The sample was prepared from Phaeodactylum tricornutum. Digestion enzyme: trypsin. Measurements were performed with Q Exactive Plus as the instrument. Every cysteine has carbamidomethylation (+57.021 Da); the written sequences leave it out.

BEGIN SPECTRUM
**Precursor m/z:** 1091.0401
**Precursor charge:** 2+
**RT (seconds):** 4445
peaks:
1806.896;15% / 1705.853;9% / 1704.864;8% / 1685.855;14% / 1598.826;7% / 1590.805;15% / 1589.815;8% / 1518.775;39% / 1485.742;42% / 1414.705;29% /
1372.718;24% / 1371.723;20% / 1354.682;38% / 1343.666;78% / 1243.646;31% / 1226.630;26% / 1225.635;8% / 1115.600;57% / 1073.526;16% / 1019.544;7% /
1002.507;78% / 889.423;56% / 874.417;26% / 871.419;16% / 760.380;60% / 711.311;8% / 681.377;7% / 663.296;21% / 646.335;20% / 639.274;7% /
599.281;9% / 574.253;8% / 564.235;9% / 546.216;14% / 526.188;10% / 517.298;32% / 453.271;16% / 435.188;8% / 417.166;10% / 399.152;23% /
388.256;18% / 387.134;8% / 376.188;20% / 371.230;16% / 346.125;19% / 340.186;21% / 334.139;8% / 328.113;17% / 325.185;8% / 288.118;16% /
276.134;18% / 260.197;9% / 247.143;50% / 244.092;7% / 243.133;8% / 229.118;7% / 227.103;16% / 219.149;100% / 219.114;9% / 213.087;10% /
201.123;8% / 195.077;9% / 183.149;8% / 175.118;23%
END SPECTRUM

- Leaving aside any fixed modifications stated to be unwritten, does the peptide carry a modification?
  No modification to report.

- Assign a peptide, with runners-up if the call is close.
  FVETDAFQQLLENEEQLK [0.99]

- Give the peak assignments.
  219.149 → a2
1002.507 → y8
760.380 → y6
1115.600 → y9
889.423 → y7
247.143 → b2
1518.775 → y12
1354.682 → y11-NH3
517.298 → y4
1243.646 → y10
1226.630 → y10-NH3
1372.718 → y11 13C
663.296 → b6
646.335 → y5
1371.723 → y11
376.188 → b3
346.125 → internal-ETD
388.256 → y3
276.134 → internal-FQ
328.113 → internal-ETD-H2O
288.118 → internal-TDA
371.230 → y3-NH3
871.419 → y7-H2O
1590.805 → y13 13C
219.114 → internal-AF
260.197 → y2
1705.853 → y14 13C
574.253 → b5-H2O
1589.815 → y13
435.188 → internal-TDAF
1225.635 → y10-H2O
1704.864 → y14
201.123 → internal-VE-CO
334.139 → internal-DAF
243.133 → internal-LE
244.092 → internal-EN
229.118 → internal-VE

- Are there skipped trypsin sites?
  No site was missed.

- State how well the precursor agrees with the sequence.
  By calculation the m/z is 1091.0391, which means an error of +0.9 ppm.

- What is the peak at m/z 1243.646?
  The m/z 1243.646 peak is y10, meaning the last 10 residues (QLLENEEQLK), charge 1+.

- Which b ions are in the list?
  b2, b3 and b6.